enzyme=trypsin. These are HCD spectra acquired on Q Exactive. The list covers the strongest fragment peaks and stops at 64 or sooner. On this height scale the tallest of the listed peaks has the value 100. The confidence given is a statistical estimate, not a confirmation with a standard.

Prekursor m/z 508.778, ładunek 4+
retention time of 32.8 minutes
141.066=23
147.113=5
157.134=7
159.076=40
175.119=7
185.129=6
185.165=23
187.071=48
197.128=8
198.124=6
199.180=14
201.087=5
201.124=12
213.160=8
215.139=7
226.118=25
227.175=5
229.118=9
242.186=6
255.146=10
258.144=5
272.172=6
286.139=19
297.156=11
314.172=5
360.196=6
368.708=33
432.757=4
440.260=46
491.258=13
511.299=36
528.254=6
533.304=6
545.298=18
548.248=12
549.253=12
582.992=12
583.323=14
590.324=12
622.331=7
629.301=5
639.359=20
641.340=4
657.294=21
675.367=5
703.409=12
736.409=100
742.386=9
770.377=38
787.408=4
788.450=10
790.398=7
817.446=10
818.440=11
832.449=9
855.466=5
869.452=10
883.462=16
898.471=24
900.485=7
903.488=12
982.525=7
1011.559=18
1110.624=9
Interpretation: GEVIGGRQEELKPQAPAPR, probability 99%
Calculated mass: 2031.0861 Da; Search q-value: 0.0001; Residues the ladder does not order: G1-E2, G5-L11, P16-A17
What each peak is: 159.08 = a2; 175.12 = y1; 185.17 = internal VI-28; 187.07 = b2; 198.12 = internal PQ-28; 201.12 = internal EV-28; 213.16 = internal VI; 226.12 = internal PQ; 229.12 = internal EV; 242.19 = internal LK; 255.15 = y2-17; 258.14 = a3; 272.17 = y2; 286.14 = b3; 297.16 = internal PQA; 360.20 = y7-17^2; 368.71 = y7^2; 432.76 = y8^2; 440.26 = y4; 511.30 = y5; 545.30 = y15^3; 582.99 = y16^3; 583.32 = y16^3 iso1; 622.33 = y6-17; 639.36 = y6; 736.41 = y7; 817.45 = y15^2